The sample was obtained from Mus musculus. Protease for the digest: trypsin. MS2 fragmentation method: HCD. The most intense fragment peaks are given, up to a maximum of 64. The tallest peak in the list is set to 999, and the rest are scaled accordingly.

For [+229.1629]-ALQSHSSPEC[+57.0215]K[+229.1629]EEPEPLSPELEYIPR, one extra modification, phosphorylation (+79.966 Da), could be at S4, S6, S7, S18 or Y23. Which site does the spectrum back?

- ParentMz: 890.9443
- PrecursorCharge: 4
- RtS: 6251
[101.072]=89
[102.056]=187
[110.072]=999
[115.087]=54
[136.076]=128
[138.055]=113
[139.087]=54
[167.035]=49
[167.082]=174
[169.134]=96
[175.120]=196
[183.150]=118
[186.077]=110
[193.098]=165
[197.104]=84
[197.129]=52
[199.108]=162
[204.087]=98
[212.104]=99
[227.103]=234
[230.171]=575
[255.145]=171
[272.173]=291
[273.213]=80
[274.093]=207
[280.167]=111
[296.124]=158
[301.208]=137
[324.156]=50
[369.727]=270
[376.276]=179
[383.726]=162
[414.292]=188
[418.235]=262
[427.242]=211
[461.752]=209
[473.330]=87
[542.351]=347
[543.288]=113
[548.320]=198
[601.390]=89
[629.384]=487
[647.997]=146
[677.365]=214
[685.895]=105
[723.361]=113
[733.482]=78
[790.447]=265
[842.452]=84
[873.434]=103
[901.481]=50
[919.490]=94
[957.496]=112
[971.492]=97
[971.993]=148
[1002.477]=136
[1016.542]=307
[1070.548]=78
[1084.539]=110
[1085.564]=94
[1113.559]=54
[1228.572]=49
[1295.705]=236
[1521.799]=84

Fits S18, not Y23: y5 at 677.365, y6 at 790.447 and y8 at 1016.542. S18 accounts for b13+++ at 647.997, b15+++ at 723.361 and b15++ at 1084.539, which S7 cannot do. The observation of b6++ at 427.242, b13+++ at 647.997 and b15+++ at 723.361 is consistent with S18 and inconsistent with S6. Site = S18; peptide = [+229.1629]-ALQSHSSPEC[+57.0215]K[+229.1629]EEPEPLS[+79.9663]PELEYIPR.

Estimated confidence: 99%
Marked peaks: 175.120 (y1), 272.173 (y2), 548.320 (y4), 677.365 (y5), 790.447 (y6), 919.490 (y7), 1016.542 (y8), 301.208 (b1), 414.292 (b2), 542.351 (b3), 629.384 (b4), 383.726 (b5++), 427.242 (b6++), 842.452 (b11++), 971.492 (b13++), 647.997 (b13+++), 1084.539 (b15++), 723.361 (b15+++), 255.145 (y2-NH3), 901.481 (y7-H2O), 1085.564 (y9-H3PO4), 543.288 (y9-H3PO4++), 1295.705 (y11-H3PO4), 1521.799 (y13-H3PO4), 418.235 (b6-H2O++), 461.752 (b7-H2O++), 273.213 (a1), 601.390 (a4), 199.108 (internal PE-CO), 227.103 (internal PE), 324.156 (internal PEP), 873.434 (internal PEC[+57.0215]K[+229.1629]E), 1002.477 (internal PEC[+57.0215]K[+229.1629]EE), 101.072 (Imm-Q), 102.056 (Imm-E), 110.072 (Imm-H), 136.076 (Imm-Y), 230.171 (tag ion), 971.993 (b13++ iso1)